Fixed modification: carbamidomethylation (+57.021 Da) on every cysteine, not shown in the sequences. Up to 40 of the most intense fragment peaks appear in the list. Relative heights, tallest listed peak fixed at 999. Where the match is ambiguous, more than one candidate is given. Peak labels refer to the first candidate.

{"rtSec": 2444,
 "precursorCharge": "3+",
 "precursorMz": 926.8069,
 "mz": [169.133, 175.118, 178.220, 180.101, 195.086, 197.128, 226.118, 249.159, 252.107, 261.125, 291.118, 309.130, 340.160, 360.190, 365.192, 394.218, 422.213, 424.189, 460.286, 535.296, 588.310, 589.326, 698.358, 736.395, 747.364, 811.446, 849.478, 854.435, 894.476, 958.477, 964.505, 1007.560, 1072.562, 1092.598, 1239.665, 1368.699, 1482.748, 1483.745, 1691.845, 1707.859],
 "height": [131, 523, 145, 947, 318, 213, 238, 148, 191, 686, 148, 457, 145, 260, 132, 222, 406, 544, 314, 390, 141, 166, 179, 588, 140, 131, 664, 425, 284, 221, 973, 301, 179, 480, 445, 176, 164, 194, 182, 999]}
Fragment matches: 175.118 [y1], 460.286 [y4], 589.326 [y5], 736.395 [y6], 849.478 [y7], 964.505 [y8], 1092.598 [y9], 1239.665 [y10], 1368.699 [y11], 1482.748 [y12], 1707.859 [y14], 854.435 [y14^2+], 261.125 [b2], 424.189 [b3], 958.477 [b8], 360.190 [y6-NH3^2+], 197.128 [b2-CH4SO], 894.476 [b8-CH4SO], 1007.560 [b9-CH4SO], 195.086 [internal GH], 226.118 [internal PQ], 252.107 [internal HN], 309.130 [internal GHN], 340.160 [internal PQN], 365.192 [internal HNI], 422.213 [internal LGHN], 1483.745 [y12 isotope]
Hits: {"LM[+15.9949]YLLGHNIPQNEFKDIFETALR": "high"}
Calculated monoisotopic mass: 2777.4211 Da; Precursor mass error: -8.0 ppm; Bonds covered: 14 of 22; Protein match: asparaginase (Fjoh_1280, A5FKF2); Position in protein: 316-338; Observed mass: 2777.399 Da

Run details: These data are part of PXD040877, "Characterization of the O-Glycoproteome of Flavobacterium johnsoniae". The specimen is from Flavobacterium johnsoniae UW101. Sample details: strain: UW101; material: soluble fraction; extract: SDS-PAGE gel bands, trypsin digest. Enzymatic digestion was performed using trypsin. Instrument | Orbitrap Fusion Lumos.